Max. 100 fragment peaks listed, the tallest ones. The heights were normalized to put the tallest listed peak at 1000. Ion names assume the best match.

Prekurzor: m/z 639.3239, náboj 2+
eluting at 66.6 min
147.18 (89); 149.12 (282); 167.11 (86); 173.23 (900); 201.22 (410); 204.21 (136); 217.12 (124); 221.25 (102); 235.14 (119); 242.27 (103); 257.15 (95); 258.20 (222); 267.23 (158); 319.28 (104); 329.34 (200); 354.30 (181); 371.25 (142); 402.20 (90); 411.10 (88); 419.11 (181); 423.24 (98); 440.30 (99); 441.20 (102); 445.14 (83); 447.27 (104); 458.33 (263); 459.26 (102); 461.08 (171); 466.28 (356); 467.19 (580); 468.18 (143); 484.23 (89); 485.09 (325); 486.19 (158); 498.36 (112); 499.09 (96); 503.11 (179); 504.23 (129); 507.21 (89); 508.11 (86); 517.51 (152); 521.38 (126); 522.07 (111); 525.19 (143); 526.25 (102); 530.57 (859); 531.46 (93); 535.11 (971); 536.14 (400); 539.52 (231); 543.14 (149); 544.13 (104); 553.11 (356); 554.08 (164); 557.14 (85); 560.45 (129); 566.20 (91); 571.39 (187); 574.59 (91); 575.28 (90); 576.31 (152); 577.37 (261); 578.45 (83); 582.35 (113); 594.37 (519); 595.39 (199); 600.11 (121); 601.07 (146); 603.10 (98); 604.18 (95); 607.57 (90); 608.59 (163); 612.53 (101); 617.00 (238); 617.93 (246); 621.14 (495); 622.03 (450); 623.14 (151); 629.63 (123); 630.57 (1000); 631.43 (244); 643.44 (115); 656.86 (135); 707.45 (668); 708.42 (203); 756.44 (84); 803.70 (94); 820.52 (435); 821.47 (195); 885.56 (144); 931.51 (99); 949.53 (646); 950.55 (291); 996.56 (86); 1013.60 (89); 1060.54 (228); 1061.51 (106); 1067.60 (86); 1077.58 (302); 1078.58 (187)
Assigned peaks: y1 = 147.18, y2 = 204.21, y3 = 319.28, y4 = 466.28, y5 = 594.37, y6 = 707.45, y6(2+) = 354.30, y7 = 820.52, y8 = 949.53, y9 = 1077.58, y9(2+) = 539.52, b2 = 201.22, b3 = 329.34, b4 = 458.33, b5 = 571.39, y5-18 = 576.31, y9-17 = 1060.54, b4-18 = 440.30, b4-17 = 441.20, a2 = 173.23, p-18(2+) = 630.57, b4 13C = 459.26, y5 13C = 595.39, y6 13C = 708.42, y7 13C = 821.47, y8 13C = 950.55, y9-17 13C = 1061.51, y9 13C = 1078.58
Peptide candidates:
  SLQELLQM[Oxidation]DGK (0.99)
Formula: C53H92N14O20S | Mass error: -0.0 ppm | Explained intensity: 40% | Cleavages seen: 9 of 10 | Order not fixed by the main ion series: S1-L2

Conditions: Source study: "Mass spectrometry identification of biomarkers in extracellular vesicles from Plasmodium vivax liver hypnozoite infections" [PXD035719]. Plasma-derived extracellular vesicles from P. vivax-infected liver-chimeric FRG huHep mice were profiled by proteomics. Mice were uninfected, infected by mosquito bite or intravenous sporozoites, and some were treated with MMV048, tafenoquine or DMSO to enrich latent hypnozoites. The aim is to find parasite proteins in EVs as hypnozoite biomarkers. Experimental condition: material: plasma extracellular vesicles. Proteins were cut into peptides with trypsin. The instrument was Orbitrap Fusion Lumos, and the fragmentation method was HCD. Expect fragment mass errors of up to 0.5 m/z.